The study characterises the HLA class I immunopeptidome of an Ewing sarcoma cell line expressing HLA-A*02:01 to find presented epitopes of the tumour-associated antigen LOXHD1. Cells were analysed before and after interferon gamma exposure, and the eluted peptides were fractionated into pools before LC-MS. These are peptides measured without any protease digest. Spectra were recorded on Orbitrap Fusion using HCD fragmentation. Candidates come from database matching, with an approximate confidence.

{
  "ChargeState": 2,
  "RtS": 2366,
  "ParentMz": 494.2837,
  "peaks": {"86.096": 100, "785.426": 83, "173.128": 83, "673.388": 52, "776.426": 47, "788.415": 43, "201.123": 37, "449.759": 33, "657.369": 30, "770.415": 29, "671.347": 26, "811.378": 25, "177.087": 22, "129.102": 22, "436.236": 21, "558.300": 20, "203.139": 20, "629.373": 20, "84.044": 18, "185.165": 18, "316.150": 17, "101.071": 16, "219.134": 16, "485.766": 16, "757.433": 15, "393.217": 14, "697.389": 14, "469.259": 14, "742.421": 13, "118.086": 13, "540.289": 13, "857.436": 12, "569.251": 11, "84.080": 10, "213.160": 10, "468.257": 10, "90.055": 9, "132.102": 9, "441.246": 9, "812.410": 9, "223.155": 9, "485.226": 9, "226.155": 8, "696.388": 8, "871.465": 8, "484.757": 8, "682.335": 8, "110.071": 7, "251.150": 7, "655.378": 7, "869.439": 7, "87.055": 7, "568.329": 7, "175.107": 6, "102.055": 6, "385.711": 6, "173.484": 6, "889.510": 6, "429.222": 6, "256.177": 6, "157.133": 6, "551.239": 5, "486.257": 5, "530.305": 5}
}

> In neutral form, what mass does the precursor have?
Take the m/z, subtract 1.00728, multiply what remains by 2, and you get 986.553 Da.

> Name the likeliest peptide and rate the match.
RLNSSVQLA, high

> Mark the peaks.
84.044 [immonium Q-NH3], 86.096 [immonium L/I], 87.055 [immonium N], 90.055 [y1], 101.071 [immonium Q], 203.139 [y2], 393.217 [b7^2], 441.246 [b8-NH3^2], 449.759 [b8^2], 485.766 [parent-NH3^2], 530.305 [a5], 540.289 [b5-H2O], 558.300 [b5], 629.373 [a6], 657.369 [b6], 757.433 [a7], 785.426 [b7]
Probable second peptide in the scan: SLDPKTNTL (2+), giving 132.102 [y1], 201.123 [b2], 316.150 [b3], 673.388 [y6], 788.415 [y7], 857.436 [b8]